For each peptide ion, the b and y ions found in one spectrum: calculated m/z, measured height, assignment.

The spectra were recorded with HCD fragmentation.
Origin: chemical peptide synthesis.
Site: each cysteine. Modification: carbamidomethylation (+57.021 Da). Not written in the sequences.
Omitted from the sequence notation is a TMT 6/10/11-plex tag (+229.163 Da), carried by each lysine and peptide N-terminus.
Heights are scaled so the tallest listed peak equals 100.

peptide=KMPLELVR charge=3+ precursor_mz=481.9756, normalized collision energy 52
<peaks>
175.119; 100 [y1]
274.187; 10 [y2]
294.218; 43 [b1(2+)]
359.738; 50 [b2(2+)]
387.271; 18 [y3]
408.264; 11 [b3(2+)]
464.806; 14 [b4(2+)]
516.314; 5 [y4]
529.328; 4 [b5(2+)]
587.428; 13 [b1]
629.398; 8 [y5]
718.469; 2 [b2]
726.451; 9 [y6]
857.491; 2 [y7]
</peaks>

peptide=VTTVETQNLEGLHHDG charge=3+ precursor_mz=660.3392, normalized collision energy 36
<peaks>
191.066; 9 [y2]
328.125; 57 [y3]
329.239; 21 [b1]
430.286; 19 [b2]
465.184; 40 [y4]
531.334; 100 [b3]
560.263; 9 [y10(2+)]
630.402; 98 [b4]
635.290; 34 [y6]
759.445; 100 [b5]
764.332; 29 [y7]
860.493; 27 [b6]
877.416; 15 [y8]
988.551; 12 [b7]
991.459; 20 [y9]
1102.594; 6 [b8]
</peaks>

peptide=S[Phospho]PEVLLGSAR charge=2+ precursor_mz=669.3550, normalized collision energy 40
<peaks>
175.119; 100 [y1]
246.156; 12 [y2]
333.188; 6 [y3]
390.210; 24 [y4]
397.169; 60 [b1]
503.294; 23 [y5]
616.378; 31 [y6]
623.264; 10 [b3]
715.446; 33 [y7]
835.416; 12 [b5]
844.489; 12 [y8]
941.541; 95 [y9]
</peaks>

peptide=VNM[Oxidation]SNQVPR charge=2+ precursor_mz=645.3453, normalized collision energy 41
<peaks>
175.119; 8 [y1]
272.172; 19 [y2]
307.174; 2 [y5(2+)]
329.239; 15 [b1]
371.240; 3 [y3]
443.282; 11 [b2]
499.299; 3 [y4]
590.317; 3 [b3]
613.342; 100 [y5]
677.349; 1 [b4]
700.374; 9 [y6]
791.392; 2 [b5]
919.451; 3 [b6]
</peaks>

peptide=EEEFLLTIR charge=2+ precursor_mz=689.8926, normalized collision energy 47
<peaks>
175.119; 97 [y1]
288.203; 14 [y2]
359.213; 29 [b1]
389.251; 10 [y3]
488.255; 34 [b2]
502.335; 8 [y4]
615.419; 5 [y5]
617.298; 100 [b3]
762.487; 10 [y6]
764.366; 87 [b4]
877.450; 34 [b5]
891.530; 5 [y7]
990.535; 5 [b6]
1020.572; 5 [y8]
</peaks>